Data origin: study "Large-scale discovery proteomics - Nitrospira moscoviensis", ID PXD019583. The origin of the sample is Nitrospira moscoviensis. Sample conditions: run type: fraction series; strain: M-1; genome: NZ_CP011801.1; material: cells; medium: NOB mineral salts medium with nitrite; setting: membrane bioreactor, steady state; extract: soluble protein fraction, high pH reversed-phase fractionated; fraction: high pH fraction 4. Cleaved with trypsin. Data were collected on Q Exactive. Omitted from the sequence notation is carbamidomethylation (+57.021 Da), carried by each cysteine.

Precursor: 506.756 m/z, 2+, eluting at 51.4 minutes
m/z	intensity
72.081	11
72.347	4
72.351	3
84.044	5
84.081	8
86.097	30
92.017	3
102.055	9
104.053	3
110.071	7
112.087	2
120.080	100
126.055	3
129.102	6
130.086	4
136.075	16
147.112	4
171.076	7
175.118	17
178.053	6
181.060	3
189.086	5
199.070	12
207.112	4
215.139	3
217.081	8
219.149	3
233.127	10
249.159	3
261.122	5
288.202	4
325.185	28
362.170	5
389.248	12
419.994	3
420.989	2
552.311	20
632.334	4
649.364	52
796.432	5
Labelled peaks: 175.12 y1 +R, 288.20 y2 +L, 389.25 y3 +T, 552.31 y4 +Y, 649.36 y5 +P, 325.19 y5^2, 796.43 y6 +F, 217.08 b2 +ES, 632.33 y5-NH3, 199.07 b2-H2O, 102.06 a1, 189.09 a2, 215.14 internal-TL, 233.13 internal-PY-CO, 261.12 internal-PY, 362.17 internal-PYT, 84.04 immonium E-H2O, 86.10 immonium L/I, 112.09 immonium R-NH3, 120.08 immonium F, 136.08 immonium Y
Candidate: ESFPYTLR
Posterior probability: 0.99
Lower-ranked matches: none close
Modified residues: none | Monoisotopic mass: 1011.5025 Da | Cleavages seen: 6 of 7 | Order taken from the database: E1-S2